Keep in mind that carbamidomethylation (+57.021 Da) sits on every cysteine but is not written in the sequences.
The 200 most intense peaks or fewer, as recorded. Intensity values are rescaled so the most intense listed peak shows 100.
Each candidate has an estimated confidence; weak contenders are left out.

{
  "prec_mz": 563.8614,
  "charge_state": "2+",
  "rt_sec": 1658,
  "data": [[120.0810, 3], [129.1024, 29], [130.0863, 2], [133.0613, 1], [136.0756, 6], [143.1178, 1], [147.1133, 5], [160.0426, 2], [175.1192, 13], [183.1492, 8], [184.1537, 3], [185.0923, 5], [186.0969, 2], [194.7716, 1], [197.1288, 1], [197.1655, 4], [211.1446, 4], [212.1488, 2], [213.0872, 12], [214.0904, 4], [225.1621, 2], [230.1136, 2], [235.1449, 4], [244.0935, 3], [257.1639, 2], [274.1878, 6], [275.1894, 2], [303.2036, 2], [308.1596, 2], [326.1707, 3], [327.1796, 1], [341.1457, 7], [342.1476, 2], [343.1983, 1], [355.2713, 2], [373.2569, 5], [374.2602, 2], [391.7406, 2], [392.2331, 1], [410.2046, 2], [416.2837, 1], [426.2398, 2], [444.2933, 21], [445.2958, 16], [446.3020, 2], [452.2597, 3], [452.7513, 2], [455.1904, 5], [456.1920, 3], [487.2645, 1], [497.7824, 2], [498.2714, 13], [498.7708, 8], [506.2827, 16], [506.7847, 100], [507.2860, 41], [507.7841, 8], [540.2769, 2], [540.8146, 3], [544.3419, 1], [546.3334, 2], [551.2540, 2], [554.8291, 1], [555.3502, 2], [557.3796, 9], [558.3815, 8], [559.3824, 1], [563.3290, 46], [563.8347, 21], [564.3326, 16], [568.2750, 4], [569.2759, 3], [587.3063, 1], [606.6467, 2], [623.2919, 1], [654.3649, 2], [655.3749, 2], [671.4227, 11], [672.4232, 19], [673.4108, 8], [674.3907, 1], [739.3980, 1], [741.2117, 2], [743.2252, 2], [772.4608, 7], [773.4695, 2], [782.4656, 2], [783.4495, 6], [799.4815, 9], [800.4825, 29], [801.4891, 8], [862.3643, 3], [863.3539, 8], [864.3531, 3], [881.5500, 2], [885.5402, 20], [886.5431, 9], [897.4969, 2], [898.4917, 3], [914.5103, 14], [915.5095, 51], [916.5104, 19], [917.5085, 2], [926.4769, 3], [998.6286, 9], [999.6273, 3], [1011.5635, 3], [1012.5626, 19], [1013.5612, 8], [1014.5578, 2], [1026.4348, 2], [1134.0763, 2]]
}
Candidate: KIIVEQLGVK - strong, 90%
Mods: none
Monoisotopic mass: 1125.7121 Da
Bonds covered: 8 of 9
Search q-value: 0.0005
Observed mass: 1125.708 Da
Stretches of unproven order: V4-E5
Peak identities:
129.1024,y1-H2O
130.0863,y1-NH3
147.1133,y1
225.1621,b2-NH3
303.2036,y3
355.2713,b3
416.2837,y4
544.3419,y5
555.3502,precursor-NH3^2
655.3749,y6-H2O
772.4608,y7
773.4695,y7 13C
881.5500,b8
885.5402,y8
886.5431,y8 13C
998.6286,y9
999.6273,y9 13C

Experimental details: The proteins had been digested by trypsin. Instrument used: LTQ Orbitrap Elite. Fragmentation used: HCD.